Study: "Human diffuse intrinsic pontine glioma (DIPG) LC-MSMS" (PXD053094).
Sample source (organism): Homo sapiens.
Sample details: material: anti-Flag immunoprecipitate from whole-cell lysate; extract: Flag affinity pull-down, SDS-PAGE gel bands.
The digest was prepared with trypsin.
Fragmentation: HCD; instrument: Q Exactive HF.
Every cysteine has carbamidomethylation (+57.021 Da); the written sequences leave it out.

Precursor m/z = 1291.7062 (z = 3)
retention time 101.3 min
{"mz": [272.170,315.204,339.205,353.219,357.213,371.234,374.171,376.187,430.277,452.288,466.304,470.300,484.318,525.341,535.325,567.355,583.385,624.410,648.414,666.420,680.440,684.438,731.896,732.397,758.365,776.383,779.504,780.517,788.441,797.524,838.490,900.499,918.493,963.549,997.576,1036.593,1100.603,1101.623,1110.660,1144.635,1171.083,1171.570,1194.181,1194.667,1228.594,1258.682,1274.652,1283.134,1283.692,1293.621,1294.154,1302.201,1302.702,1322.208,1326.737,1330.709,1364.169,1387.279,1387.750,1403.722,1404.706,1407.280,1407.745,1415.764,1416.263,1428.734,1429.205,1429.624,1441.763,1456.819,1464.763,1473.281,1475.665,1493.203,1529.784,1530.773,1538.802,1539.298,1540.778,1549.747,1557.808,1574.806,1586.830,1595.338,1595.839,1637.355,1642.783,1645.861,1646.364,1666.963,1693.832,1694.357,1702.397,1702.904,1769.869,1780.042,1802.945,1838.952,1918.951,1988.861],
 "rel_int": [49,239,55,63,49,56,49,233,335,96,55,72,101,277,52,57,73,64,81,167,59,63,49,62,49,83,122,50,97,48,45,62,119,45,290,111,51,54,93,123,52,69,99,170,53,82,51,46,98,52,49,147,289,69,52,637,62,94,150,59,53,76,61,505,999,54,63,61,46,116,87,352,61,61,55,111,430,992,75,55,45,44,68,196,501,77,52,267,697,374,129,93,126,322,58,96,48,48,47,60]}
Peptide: VVASLLTLMDGIGSEVSEGQVLVLGATNRPHALDAALR
Posterior probability: 0.90
Mods: none | Chemical formula: C168H286N48O54S | Mass error: +3.6 ppm | Explained intensity: 63% | Cleavages seen: 18 of 37 | Protein match: ATPase family gene 2 protein homolog A (AFG2A, Q8NB90) | Residues: 473-510 | Organism: Homo sapiens | Neutral mass: 3872.097 Da | Order not shown by the fragments: V1-S4, S17-E18, G19-V23, G25-R29, P30-D34, A35-R38
Fragment assignments: 430.277 -> y4, 963.549 -> y9, 731.896 -> y14(2+), 788.441 -> y15(2+), 1036.593 -> y20(2+), 1144.635 -> y22(2+), 1194.181 -> y23(2+), 1258.682 -> y24(2+), 1302.201 -> y25(2+), 1330.709 -> y26(2+), 1415.764 -> y28(2+), 1473.281 -> y29(2+), 1538.802 -> y30(2+), 1595.338 -> y31(2+), 1645.861 -> y32(2+), 1702.397 -> y33(2+), 357.213 -> b4, 470.300 -> b5, 583.385 -> b6, 684.438 -> b7, 797.524 -> b8, 1100.603 -> b11, 1101.623 -> y10-H2O, 1387.750 -> y13-H2O, 1322.208 -> y26-NH3(2+), 1464.763 -> y29-NH3(2+), 1529.784 -> y30-H2O(2+), 1586.830 -> y31-NH3(2+), 1637.355 -> y32-NH3(2+), 339.205 -> b4-H2O, 452.288 -> b5-H2O, 666.420 -> b7-H2O, 779.504 -> b8-H2O, 732.397 -> y14(2+) iso1, 1302.702 -> y25(2+) iso1, 1416.263 -> y28(2+) iso1, 1539.298 -> y30(2+) iso1, 1595.839 -> y31(2+) iso1, 1646.364 -> y32(2+) iso1, 1702.904 -> y33(2+) iso1